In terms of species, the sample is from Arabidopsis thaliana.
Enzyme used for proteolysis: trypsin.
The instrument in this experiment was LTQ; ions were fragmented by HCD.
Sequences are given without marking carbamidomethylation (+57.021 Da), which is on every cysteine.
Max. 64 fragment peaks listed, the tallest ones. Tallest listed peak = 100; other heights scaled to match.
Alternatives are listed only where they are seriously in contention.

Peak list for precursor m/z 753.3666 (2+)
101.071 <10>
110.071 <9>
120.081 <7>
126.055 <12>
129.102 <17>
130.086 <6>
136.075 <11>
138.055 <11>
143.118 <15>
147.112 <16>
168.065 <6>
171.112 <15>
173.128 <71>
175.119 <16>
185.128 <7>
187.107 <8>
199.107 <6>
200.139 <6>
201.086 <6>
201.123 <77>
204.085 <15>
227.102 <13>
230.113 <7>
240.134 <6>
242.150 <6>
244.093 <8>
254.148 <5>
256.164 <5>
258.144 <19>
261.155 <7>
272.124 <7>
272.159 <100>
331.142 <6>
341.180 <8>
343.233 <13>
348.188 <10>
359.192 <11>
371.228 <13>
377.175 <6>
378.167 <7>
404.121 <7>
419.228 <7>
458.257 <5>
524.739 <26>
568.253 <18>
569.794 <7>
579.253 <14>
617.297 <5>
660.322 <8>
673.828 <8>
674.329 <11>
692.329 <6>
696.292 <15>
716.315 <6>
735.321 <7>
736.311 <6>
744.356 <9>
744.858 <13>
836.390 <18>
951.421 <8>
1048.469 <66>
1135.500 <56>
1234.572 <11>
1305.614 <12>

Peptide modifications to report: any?
No, nothing to report.

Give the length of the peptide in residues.
Number of residues: 16.

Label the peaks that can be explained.
* 147.112 = y1
* 261.155 = y3
* 348.188 = y4
* 419.228 = y5
* 579.253 = y6
* 692.329 = y7
* 836.390 = y9
* 951.421 = y10
* 1048.469 = y11
* 524.739 = y11 2+
* 1135.500 = y12
* 568.253 = y12 2+
* 1234.572 = y13
* 1305.614 = y14
* 201.123 = b2
* 272.159 = b3
* 371.228 = b4
* 458.257 = b5
* 129.102 = y1-H2O
* 130.086 = y1-NH3
* 187.107 = y2-NH3
* 674.329 = y7-H2O
* 254.148 = b3-H2O
* 173.128 = a2
* 343.233 = a4
* 744.356 = precursor-H2O 2+
* 744.858 = precursor-NH3 2+
* 143.118 = internal VA-CO
* 171.112 = internal VA
* 240.134 = internal AVS-H2O
* 258.144 = internal AVS

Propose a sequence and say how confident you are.
TVAVSPDGSLCASGGK (confidence 0.99)

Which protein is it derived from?
Small ribosomal subunit protein RACK1z (RACK1A, O24456), residues 199 to 214 (not unique: other genes encoding it, 4).